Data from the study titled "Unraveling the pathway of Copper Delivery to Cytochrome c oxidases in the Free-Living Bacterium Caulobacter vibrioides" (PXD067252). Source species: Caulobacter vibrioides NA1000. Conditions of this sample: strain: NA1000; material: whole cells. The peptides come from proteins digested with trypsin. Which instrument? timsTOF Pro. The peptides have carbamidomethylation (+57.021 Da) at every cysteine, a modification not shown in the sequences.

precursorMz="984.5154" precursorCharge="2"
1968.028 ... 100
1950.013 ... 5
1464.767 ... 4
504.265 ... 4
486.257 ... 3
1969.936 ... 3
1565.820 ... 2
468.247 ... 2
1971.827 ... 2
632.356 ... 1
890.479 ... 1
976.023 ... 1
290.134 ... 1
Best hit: TSTLTPDEIHQLGLDTVK
Reliability: 0.90
Chemical formula: C85H142N22O31
Precursor error: -2.5 ppm
Cleavages seen: 5 of 17
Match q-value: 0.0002
Protein: Conserved hypothetical cytosolic protein (CCNA_01139, A0A0H3C6K4)
Precursor neutral mass: 1967.016 Da
Cleavage: one end was not made by the enzyme
Order not fixed by the main ion series: T1-S2, P6-L12, G13-K18
Peak labels:
| m/z | ion |
|---|---|
| 290.13 | b3 |
| 486.26 | b5-H2O |
| 504.27 | b5 |
| 632.36 | y6 |
| 890.48 | y16++ |
| 1464.77 | y13 |
| 1565.82 | y14 |
| 1968.03 | prec |